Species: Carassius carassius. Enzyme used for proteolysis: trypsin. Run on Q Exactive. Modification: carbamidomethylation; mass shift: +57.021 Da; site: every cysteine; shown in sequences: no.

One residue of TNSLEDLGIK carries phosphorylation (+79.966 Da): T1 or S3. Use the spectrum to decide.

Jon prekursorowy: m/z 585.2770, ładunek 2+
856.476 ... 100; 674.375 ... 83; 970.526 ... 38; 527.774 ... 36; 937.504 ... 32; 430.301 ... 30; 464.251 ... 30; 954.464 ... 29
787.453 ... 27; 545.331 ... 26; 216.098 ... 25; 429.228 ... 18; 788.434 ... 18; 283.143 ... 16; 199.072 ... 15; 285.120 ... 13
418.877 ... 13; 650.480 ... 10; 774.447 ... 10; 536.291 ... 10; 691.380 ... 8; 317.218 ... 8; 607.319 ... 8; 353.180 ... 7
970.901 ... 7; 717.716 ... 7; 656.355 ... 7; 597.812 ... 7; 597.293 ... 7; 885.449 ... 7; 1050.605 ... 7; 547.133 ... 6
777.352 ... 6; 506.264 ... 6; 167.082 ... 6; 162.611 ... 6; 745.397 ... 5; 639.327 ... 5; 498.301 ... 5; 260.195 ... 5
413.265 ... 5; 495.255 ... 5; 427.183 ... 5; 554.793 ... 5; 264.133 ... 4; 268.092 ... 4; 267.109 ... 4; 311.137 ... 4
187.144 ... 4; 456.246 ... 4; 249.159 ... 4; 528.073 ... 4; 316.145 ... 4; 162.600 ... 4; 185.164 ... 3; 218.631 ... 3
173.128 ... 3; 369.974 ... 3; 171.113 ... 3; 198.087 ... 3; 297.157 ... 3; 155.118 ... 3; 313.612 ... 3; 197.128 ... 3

Compatible with b2+ at 216.098 and y8+ at 954.464: S3. Not compatible: T1. The position is S3, as in TNS[+79.9663]LEDLGIK.

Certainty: 99%
Peak assignments:
171.113 → int(LG)
198.087 → b2-H2O+
199.072 → b2-NH3+
216.098 → b2+
260.195 → y2+
285.120 → b3-H3PO4+
317.218 → y3+
430.301 → y4+
536.291 → p-H3PO4++
545.331 → y5+
656.355 → y6-H2O+
674.375 → y6+
787.453 → y7+
856.476 → y8-H3PO4+
954.464 → y8+
970.526 → y9-H3PO4+